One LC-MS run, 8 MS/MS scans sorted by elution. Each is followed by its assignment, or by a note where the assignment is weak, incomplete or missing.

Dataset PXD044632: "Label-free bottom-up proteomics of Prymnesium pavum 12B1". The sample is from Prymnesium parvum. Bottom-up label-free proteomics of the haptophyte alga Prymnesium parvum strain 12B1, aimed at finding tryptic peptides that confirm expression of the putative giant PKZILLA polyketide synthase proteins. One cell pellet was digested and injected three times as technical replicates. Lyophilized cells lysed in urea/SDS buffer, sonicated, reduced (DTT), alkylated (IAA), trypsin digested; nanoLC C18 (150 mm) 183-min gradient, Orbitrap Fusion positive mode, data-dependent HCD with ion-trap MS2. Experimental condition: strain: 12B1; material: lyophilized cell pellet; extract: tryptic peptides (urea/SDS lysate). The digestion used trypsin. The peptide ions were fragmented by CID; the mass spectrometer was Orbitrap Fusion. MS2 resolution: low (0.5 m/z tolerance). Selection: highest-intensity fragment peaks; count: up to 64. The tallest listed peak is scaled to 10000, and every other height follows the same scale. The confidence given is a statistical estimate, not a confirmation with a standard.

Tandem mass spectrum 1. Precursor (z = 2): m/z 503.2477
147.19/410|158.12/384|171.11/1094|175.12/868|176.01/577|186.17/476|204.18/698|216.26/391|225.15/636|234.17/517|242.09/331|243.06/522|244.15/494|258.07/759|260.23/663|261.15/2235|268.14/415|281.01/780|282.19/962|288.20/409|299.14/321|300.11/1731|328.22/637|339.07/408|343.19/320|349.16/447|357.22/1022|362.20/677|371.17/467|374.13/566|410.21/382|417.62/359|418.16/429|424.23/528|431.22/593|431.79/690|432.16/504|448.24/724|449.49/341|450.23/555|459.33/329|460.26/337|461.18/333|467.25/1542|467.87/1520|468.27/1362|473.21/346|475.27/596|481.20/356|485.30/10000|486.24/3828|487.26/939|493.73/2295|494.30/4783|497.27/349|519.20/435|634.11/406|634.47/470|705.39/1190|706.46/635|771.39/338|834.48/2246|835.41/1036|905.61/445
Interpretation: VAEADAVDSK selected as M+1
Confidence in the match: very high
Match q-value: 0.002
Peaks accounted for:
147.19/410 = y1|158.12/384 = unassigned|171.11/1094 = b2|175.12/868 = unassigned|176.01/577 = unassigned|186.17/476 = unassigned|204.18/698 = unassigned|216.26/391 = unassigned|225.15/636 = unassigned|234.17/517 = y2|242.09/331 = unassigned|243.06/522 = unassigned|244.15/494 = unassigned|258.07/759 = unassigned|260.23/663 = unassigned|261.15/2235 = unassigned|268.14/415 = unassigned|281.01/780 = unassigned|282.19/962 = b3-H2O|288.20/409 = unassigned|299.14/321 = unassigned|300.11/1731 = b3|328.22/637 = unassigned|339.07/408 = unassigned|343.19/320 = a4|349.16/447 = y3|357.22/1022 = unassigned|362.20/677 = unassigned|371.17/467 = b4|374.13/566 = unassigned|410.21/382 = unassigned|417.62/359 = unassigned|418.16/429 = unassigned|424.23/528 = unassigned|431.22/593 = y4-NH3|431.79/690 = unassigned|432.16/504 = unassigned|448.24/724 = y4|449.49/341 = unassigned|450.23/555 = unassigned|459.33/329 = unassigned|460.26/337 = unassigned|461.18/333 = unassigned|467.25/1542 = unassigned|467.87/1520 = unassigned|468.27/1362 = unassigned|473.21/346 = unassigned|475.27/596 = unassigned|481.20/356 = unassigned|485.30/10000 = unassigned|486.24/3828 = unassigned|487.26/939 = unassigned|493.73/2295 = precursor-H2O 2+|494.30/4783 = unassigned|497.27/349 = unassigned|519.20/435 = y5|634.11/406 = unassigned|634.47/470 = unassigned|705.39/1190 = y7|706.46/635 = y7 iso1|771.39/338 = b8|834.48/2246 = y8|835.41/1036 = y8 iso1|905.61/445 = unassigned

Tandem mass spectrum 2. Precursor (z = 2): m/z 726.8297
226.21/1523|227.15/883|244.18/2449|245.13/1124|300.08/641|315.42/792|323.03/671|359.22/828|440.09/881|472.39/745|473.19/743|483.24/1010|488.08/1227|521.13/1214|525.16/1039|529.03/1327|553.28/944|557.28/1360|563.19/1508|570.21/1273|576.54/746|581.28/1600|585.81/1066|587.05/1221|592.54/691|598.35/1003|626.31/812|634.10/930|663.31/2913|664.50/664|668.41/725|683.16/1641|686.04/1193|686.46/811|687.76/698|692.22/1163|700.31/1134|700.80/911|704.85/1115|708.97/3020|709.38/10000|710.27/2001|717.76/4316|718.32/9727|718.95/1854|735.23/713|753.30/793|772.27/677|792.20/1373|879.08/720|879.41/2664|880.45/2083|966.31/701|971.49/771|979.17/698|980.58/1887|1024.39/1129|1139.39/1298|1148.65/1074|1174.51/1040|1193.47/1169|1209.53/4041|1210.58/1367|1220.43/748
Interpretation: (fo)-SKDNTSESFNAPK
Confidence in the match: moderate
Peaks accounted for:
226.21/1523 = b2-H2O or y2-H2O|227.15/883 = unassigned|244.18/2449 = y2 or b2|245.13/1124 = unassigned|300.08/641 = unassigned|315.42/792 = unassigned|323.03/671 = unassigned|359.22/828 = b3|440.09/881 = unassigned|472.39/745 = unassigned|473.19/743 = b4|483.24/1010 = unassigned|488.08/1227 = unassigned|521.13/1214 = unassigned|525.16/1039 = unassigned|529.03/1327 = unassigned|553.28/944 = unassigned|557.28/1360 = b5-NH3|563.19/1508 = unassigned|570.21/1273 = unassigned|576.54/746 = unassigned|581.28/1600 = unassigned|585.81/1066 = unassigned|587.05/1221 = unassigned|592.54/691 = unassigned|598.35/1003 = unassigned|626.31/812 = unassigned|634.10/930 = unassigned|663.31/2913 = y6|664.50/664 = y6 iso1|668.41/725 = unassigned|683.16/1641 = unassigned|686.04/1193 = unassigned|686.46/811 = unassigned|687.76/698 = unassigned|692.22/1163 = unassigned|700.31/1134 = unassigned|700.80/911 = unassigned|704.85/1115 = unassigned|708.97/3020 = unassigned|709.38/10000 = unassigned|710.27/2001 = unassigned|717.76/4316 = unassigned|718.32/9727 = precursor-H2O 2+|718.95/1854 = unassigned|735.23/713 = unassigned|753.30/793 = unassigned|772.27/677 = b7-H2O|792.20/1373 = unassigned|879.08/720 = unassigned|879.41/2664 = y8|880.45/2083 = unassigned|966.31/701 = unassigned|971.49/771 = unassigned|979.17/698 = unassigned|980.58/1887 = y9|1024.39/1129 = b9|1139.39/1298 = unassigned|1148.65/1074 = unassigned|1174.51/1040 = unassigned|1193.47/1169 = unassigned|1209.53/4041 = y11|1210.58/1367 = y11 iso1|1220.43/748 = unassigned

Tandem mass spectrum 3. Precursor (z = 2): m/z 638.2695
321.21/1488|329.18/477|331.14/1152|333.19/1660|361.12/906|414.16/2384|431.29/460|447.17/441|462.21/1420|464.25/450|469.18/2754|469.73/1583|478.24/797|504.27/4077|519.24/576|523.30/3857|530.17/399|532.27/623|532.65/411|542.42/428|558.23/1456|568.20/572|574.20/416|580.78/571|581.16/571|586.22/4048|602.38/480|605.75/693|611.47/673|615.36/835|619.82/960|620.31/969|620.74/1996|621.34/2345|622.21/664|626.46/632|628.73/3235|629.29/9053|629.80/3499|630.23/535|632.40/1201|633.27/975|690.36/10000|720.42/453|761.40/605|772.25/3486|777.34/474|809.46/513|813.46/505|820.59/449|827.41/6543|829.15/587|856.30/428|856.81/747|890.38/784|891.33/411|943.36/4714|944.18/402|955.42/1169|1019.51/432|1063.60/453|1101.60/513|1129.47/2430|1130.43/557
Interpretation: (fo)-YEQHGEGNWK
Confidence in the match: high
Mass error: -5.6 ppm | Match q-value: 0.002
Peaks accounted for:
321.21/1488 = b2|329.18/477 = unassigned|331.14/1152 = unassigned|333.19/1660 = y2|361.12/906 = unassigned|414.16/2384 = y7 2+|431.29/460 = b3-H2O|447.17/441 = y3|462.21/1420 = unassigned|464.25/450 = unassigned|469.18/2754 = y8-H2O 2+|469.73/1583 = unassigned|478.24/797 = y8 2+|504.27/4077 = y4|519.24/576 = unassigned|523.30/3857 = unassigned|530.17/399 = unassigned|532.27/623 = unassigned|532.65/411 = unassigned|542.42/428 = unassigned|558.23/1456 = a4|568.20/572 = b4-H2O|574.20/416 = unassigned|580.78/571 = unassigned|581.16/571 = unassigned|586.22/4048 = b4|602.38/480 = unassigned|605.75/693 = unassigned|611.47/673 = unassigned|615.36/835 = unassigned|619.82/960 = unassigned|620.31/969 = unassigned|620.74/1996 = unassigned|621.34/2345 = unassigned|622.21/664 = unassigned|626.46/632 = unassigned|628.73/3235 = unassigned|629.29/9053 = precursor-H2O 2+|629.80/3499 = unassigned|630.23/535 = unassigned|632.40/1201 = unassigned|633.27/975 = y5|690.36/10000 = y6|720.42/453 = unassigned|761.40/605 = unassigned|772.25/3486 = b6|777.34/474 = unassigned|809.46/513 = y7-H2O|813.46/505 = unassigned|820.59/449 = unassigned|827.41/6543 = y7|829.15/587 = unassigned|856.30/428 = unassigned|856.81/747 = unassigned|890.38/784 = unassigned|891.33/411 = unassigned|943.36/4714 = b8|944.18/402 = b8 iso1|955.42/1169 = y8|1019.51/432 = unassigned|1063.60/453 = unassigned|1101.60/513 = unassigned|1129.47/2430 = b9|1130.43/557 = b9 iso1

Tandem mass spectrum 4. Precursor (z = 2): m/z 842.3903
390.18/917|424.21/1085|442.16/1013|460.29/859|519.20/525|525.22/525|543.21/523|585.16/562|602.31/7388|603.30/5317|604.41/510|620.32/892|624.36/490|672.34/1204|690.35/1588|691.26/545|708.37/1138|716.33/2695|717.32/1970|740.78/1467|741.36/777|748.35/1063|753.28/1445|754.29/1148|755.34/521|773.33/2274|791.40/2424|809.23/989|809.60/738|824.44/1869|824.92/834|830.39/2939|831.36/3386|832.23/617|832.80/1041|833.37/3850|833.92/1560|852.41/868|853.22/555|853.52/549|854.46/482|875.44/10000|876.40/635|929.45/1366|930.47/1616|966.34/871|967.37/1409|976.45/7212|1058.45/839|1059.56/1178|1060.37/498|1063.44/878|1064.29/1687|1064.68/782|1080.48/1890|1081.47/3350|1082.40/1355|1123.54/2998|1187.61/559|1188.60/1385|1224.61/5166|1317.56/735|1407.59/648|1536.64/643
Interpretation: TSN(deam)GVTFTPSATNSNGK
Confidence in the match: high
Mass error: -5.2 ppm | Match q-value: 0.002
Peaks accounted for:
390.18/917 = y8 2+|424.21/1085 = unassigned|442.16/1013 = b5-H2O|460.29/859 = b5|519.20/525 = y5|525.22/525 = unassigned|543.21/523 = b6-H2O|585.16/562 = unassigned|602.31/7388 = y6-H2O|603.30/5317 = unassigned|604.41/510 = unassigned|620.32/892 = y6|624.36/490 = unassigned|672.34/1204 = unassigned|690.35/1588 = b7-H2O|691.26/545 = unassigned|708.37/1138 = b7|716.33/2695 = unassigned|717.32/1970 = unassigned|740.78/1467 = unassigned|741.36/777 = unassigned|748.35/1063 = y15 2+|753.28/1445 = unassigned|754.29/1148 = unassigned|755.34/521 = unassigned|773.33/2274 = unassigned|791.40/2424 = b8-H2O|809.23/989 = b8|809.60/738 = unassigned|824.44/1869 = unassigned|824.92/834 = unassigned|830.39/2939 = unassigned|831.36/3386 = unassigned|832.23/617 = unassigned|832.80/1041 = unassigned|833.37/3850 = precursor-H2O 2+|833.92/1560 = unassigned|852.41/868 = unassigned|853.22/555 = unassigned|853.52/549 = unassigned|854.46/482 = unassigned|875.44/10000 = y9|876.40/635 = y9 iso1|929.45/1366 = unassigned|930.47/1616 = unassigned|966.34/871 = unassigned|967.37/1409 = unassigned|976.45/7212 = y10|1058.45/839 = unassigned|1059.56/1178 = unassigned|1060.37/498 = unassigned|1063.44/878 = unassigned|1064.29/1687 = unassigned|1064.68/782 = unassigned|1080.48/1890 = unassigned|1081.47/3350 = unassigned|1082.40/1355 = unassigned|1123.54/2998 = y11|1187.61/559 = unassigned|1188.60/1385 = unassigned|1224.61/5166 = y12|1317.56/735 = unassigned|1407.59/648 = unassigned|1536.64/643 = unassigned

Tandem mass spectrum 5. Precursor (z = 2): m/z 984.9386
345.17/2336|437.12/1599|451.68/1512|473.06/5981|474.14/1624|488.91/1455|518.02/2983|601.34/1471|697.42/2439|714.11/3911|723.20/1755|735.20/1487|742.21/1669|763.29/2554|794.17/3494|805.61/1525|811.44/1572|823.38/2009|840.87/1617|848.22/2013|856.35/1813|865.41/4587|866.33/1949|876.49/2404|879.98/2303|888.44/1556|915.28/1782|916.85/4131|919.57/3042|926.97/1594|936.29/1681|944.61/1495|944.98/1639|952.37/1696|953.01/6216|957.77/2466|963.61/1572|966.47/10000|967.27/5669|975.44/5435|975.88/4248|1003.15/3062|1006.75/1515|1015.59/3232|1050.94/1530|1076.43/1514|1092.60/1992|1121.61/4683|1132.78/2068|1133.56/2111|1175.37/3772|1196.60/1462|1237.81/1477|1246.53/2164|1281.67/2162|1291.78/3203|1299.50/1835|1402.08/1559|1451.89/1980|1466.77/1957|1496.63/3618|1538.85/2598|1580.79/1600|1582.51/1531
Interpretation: (fo)-DKDMC(cam)GLAQQASYPTGAK
Confidence in the match: moderate
Peaks accounted for:
345.17/2336 = unassigned|437.12/1599 = unassigned|451.68/1512 = unassigned|473.06/5981 = y5|474.14/1624 = y5 iso1|488.91/1455 = unassigned|518.02/2983 = b4|601.34/1471 = unassigned|697.42/2439 = unassigned|714.11/3911 = unassigned|723.20/1755 = y7|735.20/1487 = b6|742.21/1669 = unassigned|763.29/2554 = unassigned|794.17/3494 = y8|805.61/1525 = unassigned|811.44/1572 = unassigned|823.38/2009 = unassigned|840.87/1617 = unassigned|848.22/2013 = b7|856.35/1813 = unassigned|865.41/4587 = unassigned|866.33/1949 = unassigned|876.49/2404 = b16 2+|879.98/2303 = unassigned|888.44/1556 = unassigned|915.28/1782 = unassigned|916.85/4131 = unassigned|919.57/3042 = b8|926.97/1594 = unassigned|936.29/1681 = unassigned|944.61/1495 = unassigned|944.98/1639 = unassigned|952.37/1696 = unassigned|953.01/6216 = unassigned|957.77/2466 = unassigned|963.61/1572 = unassigned|966.47/10000 = unassigned|967.27/5669 = unassigned|975.44/5435 = unassigned|975.88/4248 = precursor-H2O 2+|1003.15/3062 = unassigned|1006.75/1515 = unassigned|1015.59/3232 = unassigned|1050.94/1530 = unassigned|1076.43/1514 = unassigned|1092.60/1992 = unassigned|1121.61/4683 = y11|1132.78/2068 = unassigned|1133.56/2111 = unassigned|1175.37/3772 = b10|1196.60/1462 = unassigned|1237.81/1477 = unassigned|1246.53/2164 = b11|1281.67/2162 = unassigned|1291.78/3203 = y13|1299.50/1835 = unassigned|1402.08/1559 = unassigned|1451.89/1980 = y14|1466.77/1957 = unassigned|1496.63/3618 = b13|1538.85/2598 = unassigned|1580.79/1600 = unassigned|1582.51/1531 = y15

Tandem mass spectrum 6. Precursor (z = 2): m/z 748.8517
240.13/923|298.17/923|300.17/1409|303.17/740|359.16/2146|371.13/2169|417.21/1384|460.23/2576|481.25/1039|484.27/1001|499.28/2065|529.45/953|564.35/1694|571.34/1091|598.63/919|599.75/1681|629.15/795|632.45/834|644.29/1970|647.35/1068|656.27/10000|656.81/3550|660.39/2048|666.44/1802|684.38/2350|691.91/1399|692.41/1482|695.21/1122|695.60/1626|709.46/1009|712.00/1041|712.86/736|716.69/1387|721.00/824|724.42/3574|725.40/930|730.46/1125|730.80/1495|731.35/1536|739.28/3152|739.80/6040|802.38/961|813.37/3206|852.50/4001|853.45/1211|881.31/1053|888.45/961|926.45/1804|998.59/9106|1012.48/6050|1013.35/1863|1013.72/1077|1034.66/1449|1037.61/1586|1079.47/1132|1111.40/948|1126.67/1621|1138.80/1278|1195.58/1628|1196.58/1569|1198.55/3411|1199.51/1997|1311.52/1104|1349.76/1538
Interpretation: LALGEC(cam)GAC(cam)FNGVK selected as M+1
Confidence in the match: very high
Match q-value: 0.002
Peaks accounted for:
240.13/923 = unassigned|298.17/923 = b3|300.17/1409 = unassigned|303.17/740 = y3|359.16/2146 = unassigned|371.13/2169 = unassigned|417.21/1384 = y4|460.23/2576 = unassigned|481.25/1039 = unassigned|484.27/1001 = b5|499.28/2065 = unassigned|529.45/953 = unassigned|564.35/1694 = y5|571.34/1091 = y10 2+|598.63/919 = unassigned|599.75/1681 = unassigned|629.15/795 = unassigned|632.45/834 = unassigned|644.29/1970 = b6|647.35/1068 = unassigned|656.27/10000 = y12 2+|656.81/3550 = unassigned|660.39/2048 = unassigned|666.44/1802 = unassigned|684.38/2350 = unassigned|691.91/1399 = y13 2+|692.41/1482 = unassigned|695.21/1122 = unassigned|695.60/1626 = unassigned|709.46/1009 = unassigned|712.00/1041 = unassigned|712.86/736 = unassigned|716.69/1387 = unassigned|721.00/824 = unassigned|724.42/3574 = y6|725.40/930 = y6 iso1|730.46/1125 = unassigned|730.80/1495 = unassigned|731.35/1536 = unassigned|739.28/3152 = unassigned|739.80/6040 = precursor-H2O 2+|802.38/961 = unassigned|813.37/3206 = unassigned|852.50/4001 = y8|853.45/1211 = y8 iso1|881.31/1053 = unassigned|888.45/961 = unassigned|926.45/1804 = unassigned|998.59/9106 = unassigned|1012.48/6050 = y9|1013.35/1863 = y9 iso1|1013.72/1077 = unassigned|1034.66/1449 = unassigned|1037.61/1586 = unassigned|1079.47/1132 = b10|1111.40/948 = unassigned|1126.67/1621 = unassigned|1138.80/1278 = unassigned|1195.58/1628 = unassigned|1196.58/1569 = unassigned|1198.55/3411 = y11|1199.51/1997 = y11 iso1|1311.52/1104 = y12|1349.76/1538 = b13

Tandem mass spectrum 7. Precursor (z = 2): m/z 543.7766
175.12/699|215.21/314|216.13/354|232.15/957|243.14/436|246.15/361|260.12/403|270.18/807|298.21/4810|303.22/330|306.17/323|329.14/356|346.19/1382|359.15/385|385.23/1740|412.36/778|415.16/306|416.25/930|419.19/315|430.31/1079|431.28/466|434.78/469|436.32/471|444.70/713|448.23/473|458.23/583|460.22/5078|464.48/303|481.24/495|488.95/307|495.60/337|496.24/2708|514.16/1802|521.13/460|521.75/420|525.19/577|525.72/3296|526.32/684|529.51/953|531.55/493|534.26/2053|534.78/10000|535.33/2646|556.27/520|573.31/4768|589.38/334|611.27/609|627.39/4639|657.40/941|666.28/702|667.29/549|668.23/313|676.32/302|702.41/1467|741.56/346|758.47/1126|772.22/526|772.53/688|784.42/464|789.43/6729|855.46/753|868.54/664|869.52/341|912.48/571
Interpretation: (fo)-GLVSEINNGR
Confidence in the match: high
Mass error: -7.3 ppm | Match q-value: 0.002
Peaks accounted for:
175.12/699 = y1|215.21/314 = y2-NH3|216.13/354 = unassigned|232.15/957 = y2|243.14/436 = unassigned|246.15/361 = unassigned|260.12/403 = unassigned|270.18/807 = a3|298.21/4810 = b3|303.22/330 = unassigned|306.17/323 = unassigned|329.14/356 = y3-NH3|346.19/1382 = y3|359.15/385 = unassigned|385.23/1740 = b4|412.36/778 = unassigned|415.16/306 = unassigned|416.25/930 = unassigned|419.19/315 = unassigned|430.31/1079 = unassigned|431.28/466 = unassigned|434.78/469 = unassigned|436.32/471 = unassigned|444.70/713 = unassigned|448.23/473 = unassigned|458.23/583 = unassigned|460.22/5078 = y4|464.48/303 = unassigned|481.24/495 = unassigned|488.95/307 = unassigned|495.60/337 = unassigned|496.24/2708 = b5-H2O|514.16/1802 = b5|521.13/460 = unassigned|521.75/420 = unassigned|525.19/577 = unassigned|525.72/3296 = unassigned|526.32/684 = unassigned|529.51/953 = unassigned|531.55/493 = unassigned|534.26/2053 = unassigned|534.78/10000 = precursor-H2O 2+|535.33/2646 = unassigned|556.27/520 = y5-NH3|573.31/4768 = y5|589.38/334 = unassigned|611.27/609 = unassigned|627.39/4639 = b6|657.40/941 = unassigned|666.28/702 = unassigned|667.29/549 = unassigned|668.23/313 = unassigned|676.32/302 = unassigned|702.41/1467 = y6|741.56/346 = unassigned|758.47/1126 = unassigned|772.22/526 = unassigned|772.53/688 = unassigned|784.42/464 = unassigned|789.43/6729 = y7|855.46/753 = b8|868.54/664 = unassigned|869.52/341 = unassigned|912.48/571 = b9

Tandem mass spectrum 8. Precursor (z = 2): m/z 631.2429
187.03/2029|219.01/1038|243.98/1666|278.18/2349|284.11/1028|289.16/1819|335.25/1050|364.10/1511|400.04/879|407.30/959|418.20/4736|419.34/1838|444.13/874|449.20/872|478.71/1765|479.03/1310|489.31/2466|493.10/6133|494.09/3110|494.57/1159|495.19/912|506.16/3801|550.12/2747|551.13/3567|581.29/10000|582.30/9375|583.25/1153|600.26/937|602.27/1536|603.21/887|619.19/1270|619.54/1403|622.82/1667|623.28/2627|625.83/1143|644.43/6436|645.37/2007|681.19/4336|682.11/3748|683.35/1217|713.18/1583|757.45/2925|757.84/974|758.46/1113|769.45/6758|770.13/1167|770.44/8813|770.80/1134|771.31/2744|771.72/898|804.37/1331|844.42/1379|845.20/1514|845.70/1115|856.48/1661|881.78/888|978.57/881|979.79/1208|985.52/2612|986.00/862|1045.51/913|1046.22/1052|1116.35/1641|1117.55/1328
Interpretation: C(pyrocam)YGEGMYEAAK
Confidence in the match: moderate
Peaks accounted for:
187.03/2029 = unassigned|219.01/1038 = unassigned|243.98/1666 = unassigned|278.18/2349 = unassigned|284.11/1028 = unassigned|289.16/1819 = y3|335.25/1050 = unassigned|364.10/1511 = b3|400.04/879 = unassigned|407.30/959 = unassigned|418.20/4736 = y4|419.34/1838 = y4 iso1|444.13/874 = unassigned|449.20/872 = unassigned|478.71/1765 = unassigned|479.03/1310 = unassigned|489.31/2466 = unassigned|493.10/6133 = b4|494.09/3110 = unassigned|494.57/1159 = unassigned|495.19/912 = unassigned|506.16/3801 = unassigned|550.12/2747 = b5|551.13/3567 = unassigned|581.29/10000 = y5|582.30/9375 = unassigned|583.25/1153 = unassigned|600.26/937 = unassigned|602.27/1536 = unassigned|603.21/887 = unassigned|619.19/1270 = unassigned|619.54/1403 = unassigned|622.82/1667 = unassigned|623.28/2627 = unassigned|625.83/1143 = unassigned|644.43/6436 = unassigned|645.37/2007 = unassigned|681.19/4336 = b6|682.11/3748 = unassigned|683.35/1217 = unassigned|713.18/1583 = unassigned|757.45/2925 = unassigned|757.84/974 = unassigned|758.46/1113 = unassigned|769.45/6758 = y7|770.13/1167 = unassigned|770.44/8813 = unassigned|770.80/1134 = unassigned|771.31/2744 = unassigned|771.72/898 = unassigned|804.37/1331 = unassigned|844.42/1379 = unassigned|845.20/1514 = unassigned|845.70/1115 = unassigned|856.48/1661 = unassigned|881.78/888 = unassigned|978.57/881 = unassigned|979.79/1208 = unassigned|985.52/2612 = unassigned|986.00/862 = unassigned|1045.51/913 = unassigned|1046.22/1052 = unassigned|1116.35/1641 = unassigned|1117.55/1328 = unassigned